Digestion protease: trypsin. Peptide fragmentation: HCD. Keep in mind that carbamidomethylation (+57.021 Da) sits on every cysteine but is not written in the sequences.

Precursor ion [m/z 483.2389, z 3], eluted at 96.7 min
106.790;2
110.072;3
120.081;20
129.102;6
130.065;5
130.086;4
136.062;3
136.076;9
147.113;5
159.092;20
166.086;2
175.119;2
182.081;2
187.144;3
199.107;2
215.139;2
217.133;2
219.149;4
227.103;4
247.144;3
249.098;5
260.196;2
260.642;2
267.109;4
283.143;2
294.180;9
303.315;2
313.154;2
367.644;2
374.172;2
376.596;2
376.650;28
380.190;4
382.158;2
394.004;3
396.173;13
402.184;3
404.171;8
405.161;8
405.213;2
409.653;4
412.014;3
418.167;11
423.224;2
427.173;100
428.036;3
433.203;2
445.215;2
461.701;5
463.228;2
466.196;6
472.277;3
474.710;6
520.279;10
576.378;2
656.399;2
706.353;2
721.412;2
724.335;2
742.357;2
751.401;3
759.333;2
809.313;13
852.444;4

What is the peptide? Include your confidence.
- EHLTFNWPEFK [very strong]

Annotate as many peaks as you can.
110.072: immonium H
120.081: immonium F
129.102: y1-H2O
130.086: y1-NH3
147.113: y1
159.092: immonium W
249.098: b2-H2O
260.642: y4^2
267.109: b2
294.180: y2
374.172: int PEF
380.190: b3
402.184: y6-NH3^2
405.213: y3-H2O
423.224: y3
463.228: b4-H2O
520.279: y4
706.353: y5
724.335: b6-H2O
742.357: b6

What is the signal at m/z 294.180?
The ion observed at m/z 294.180 is y2. It represents the last 2 residues (FK), charge 1+.